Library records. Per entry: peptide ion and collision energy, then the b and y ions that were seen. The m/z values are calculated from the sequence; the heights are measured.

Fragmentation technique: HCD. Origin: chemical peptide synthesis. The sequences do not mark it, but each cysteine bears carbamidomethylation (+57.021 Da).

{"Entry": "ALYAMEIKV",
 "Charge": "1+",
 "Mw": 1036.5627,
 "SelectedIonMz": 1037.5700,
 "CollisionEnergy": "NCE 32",
 "masses": [185.13, 246.18, 348.19, 359.27, 419.23, 488.31, 550.27, 619.35, 679.31, 690.39, 792.40, 853.45],
 "heights": [147, 382, 913, 195, 970, 123, 385, 160, 999, 116, 163, 80],
 "ion": ["b2", "y2", "b3", "y3", "b4", "y4", "b5", "y5", "b6", "y6", "b7", "y7"]}

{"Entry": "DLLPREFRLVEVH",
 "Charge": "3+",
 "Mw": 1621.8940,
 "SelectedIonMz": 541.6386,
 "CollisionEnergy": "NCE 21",
 "masses": [156.08, 229.12, 255.15, 342.20, 450.26, 641.36, 684.89, 697.90, 724.40, 734.42],
 "heights": [480, 50, 470, 33, 868, 36, 904, 48, 353, 999],
 "ion": ["y1", "b2", "y2", "b3", "y7²⁺", "y10²⁺", "b11²⁺", "y11²⁺", "b6", "b12²⁺"]}

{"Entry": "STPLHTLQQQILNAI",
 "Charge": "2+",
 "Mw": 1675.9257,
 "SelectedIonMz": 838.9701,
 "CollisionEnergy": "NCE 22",
 "masses": [203.14, 317.18, 430.27, 536.28, 543.35, 567.80, 624.34, 637.33, 671.41, 680.88, 737.90, 744.93, 750.41, 773.42, 799.47, 878.47, 927.53, 1006.53, 1134.59, 1247.67, 1360.76],
 "heights": [19, 154, 134, 24, 41, 111, 211, 20, 38, 167, 303, 124, 53, 999, 46, 98, 19, 73, 91, 195, 158],
 "ion": ["y2", "y3", "y4", "b5", "y5", "b10²⁺", "b11²⁺", "b6", "y6", "b12²⁺", "b13²⁺", "y13²⁺", "b7", "b14²⁺", "y7", "b8", "y8", "b9", "b10", "b11", "b12"]}

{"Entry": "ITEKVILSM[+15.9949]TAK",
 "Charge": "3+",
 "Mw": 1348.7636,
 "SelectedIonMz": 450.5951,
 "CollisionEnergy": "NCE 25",
 "masses": [147.11, 215.14, 218.15, 233.62, 277.14, 286.18, 319.20, 333.68, 342.72, 344.18, 390.22, 399.26, 439.75, 442.78, 466.23, 472.28, 503.80, 516.29, 553.27, 566.82, 568.32, 571.34, 618.85, 666.35, 684.43, 779.43, 797.51, 878.50, 884.55, 1006.60],
 "heights": [30, 93, 16, 3, 26, 6, 28, 38, 22, 5, 9, 10, 1, 4, 42, 31, 150, 1, 359, 2, 191, 159, 999, 271, 154, 160, 12, 104, 2, 17],
 "ion": ["y1", "b2", "y2", "y4²⁺", "y5²⁺", "b5²⁺", "y3", "y6²⁺", "b6²⁺", "b3", "y7²⁺", "b7²⁺", "y8²⁺", "b8²⁺", "y4", "b4", "y9²⁺", "b9²⁺", "y5", "b10²⁺", "y10²⁺", "b5", "y11²⁺", "y6", "b6", "y7", "b7", "y8", "b8", "y9"]}

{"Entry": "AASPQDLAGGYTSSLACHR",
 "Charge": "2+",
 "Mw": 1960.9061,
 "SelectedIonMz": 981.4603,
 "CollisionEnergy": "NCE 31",
 "masses": [175.12, 472.21, 543.25, 570.25, 656.33, 743.36, 754.35, 754.37, 830.39, 866.91, 910.42, 931.44, 1094.50, 1151.53, 1208.55, 1279.58, 1392.67],
 "heights": [326, 125, 140, 69, 135, 145, 135, 135, 121, 627, 233, 270, 146, 337, 999, 903, 252],
 "ion": ["y1", "y3", "y4", "b6", "y5", "y6", "y14²⁺", "b8", "y7", "y16²⁺", "y17²⁺", "y8", "y9", "y10", "y11", "y12", "y13"]}

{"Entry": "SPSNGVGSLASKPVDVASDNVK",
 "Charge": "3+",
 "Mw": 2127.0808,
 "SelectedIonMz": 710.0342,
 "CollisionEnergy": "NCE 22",
 "masses": [147.11, 185.09, 272.12, 360.22, 386.17, 443.19, 475.25, 522.27, 542.26, 543.28, 562.28, 586.32, 591.81, 599.28, 629.84, 633.32, 641.34, 665.35, 686.31, 721.90, 732.39, 748.39, 765.41, 783.91, 793.92, 799.39, 843.46, 870.43, 871.97, 884.94, 928.99, 946.48, 957.46, 972.51, 991.49, 1043.54, 1085.56],
 "heights": [19, 84, 20, 11, 36, 19, 9, 153, 79, 999, 29, 27, 14, 7, 28, 59, 19, 50, 10, 26, 36, 19, 27, 14, 271, 20, 53, 38, 100, 17, 57, 20, 46, 120, 16, 254, 280],
 "ion": ["y1", "b2", "b3", "y3", "b4", "b5", "y4", "y10²⁺", "b6", "b12²⁺", "y5", "y11²⁺", "b13²⁺", "b7", "y12²⁺", "y6", "b14²⁺", "y13²⁺", "b8", "y14²⁺", "y7", "b16²⁺", "y15²⁺", "b17²⁺", "y16²⁺", "b9", "y17²⁺", "b10", "y18²⁺", "b19²⁺", "y19²⁺", "y9", "b11", "y20²⁺", "b21²⁺", "y10", "b12"]}